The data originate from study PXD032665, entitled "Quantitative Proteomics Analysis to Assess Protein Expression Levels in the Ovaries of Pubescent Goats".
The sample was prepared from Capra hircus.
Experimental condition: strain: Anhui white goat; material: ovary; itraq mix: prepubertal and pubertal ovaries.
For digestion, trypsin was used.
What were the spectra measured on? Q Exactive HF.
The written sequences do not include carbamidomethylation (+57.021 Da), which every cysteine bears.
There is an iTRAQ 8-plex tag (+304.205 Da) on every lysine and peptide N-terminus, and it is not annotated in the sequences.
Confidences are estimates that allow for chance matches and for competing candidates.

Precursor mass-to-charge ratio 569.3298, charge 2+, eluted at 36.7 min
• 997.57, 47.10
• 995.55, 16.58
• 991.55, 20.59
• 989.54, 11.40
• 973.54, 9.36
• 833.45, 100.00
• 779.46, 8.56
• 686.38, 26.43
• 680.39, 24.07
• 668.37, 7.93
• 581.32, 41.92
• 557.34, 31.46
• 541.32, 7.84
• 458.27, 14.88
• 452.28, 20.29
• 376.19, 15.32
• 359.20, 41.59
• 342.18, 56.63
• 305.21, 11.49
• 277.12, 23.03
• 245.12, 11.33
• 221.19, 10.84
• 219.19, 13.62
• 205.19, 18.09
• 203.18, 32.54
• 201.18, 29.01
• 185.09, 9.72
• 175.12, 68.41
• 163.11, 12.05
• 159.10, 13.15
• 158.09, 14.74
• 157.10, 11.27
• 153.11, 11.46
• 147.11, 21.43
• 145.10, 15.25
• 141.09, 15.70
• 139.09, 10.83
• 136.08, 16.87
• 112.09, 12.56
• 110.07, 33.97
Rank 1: FEVVPSR
How sure: almost certain
Molecular formula: C45[13C]7H84N13[15N]O14; Theoretical neutral mass: 1136.6497 Da; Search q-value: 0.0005; Precursor neutral mass: 1136.645 Da; Order taken from the database: P5-S6
Peaks accounted for:
112.09 imm(R-17)
157.10 internal PS-28
158.09 y1-17
175.12 y1
185.09 internal PS
245.12 y2-17
342.18 y3-17
359.20 y3
452.28 b1
458.27 y4
557.34 y5
581.32 b2
668.37 y6-18
680.39 b3
686.38 y6
779.46 b4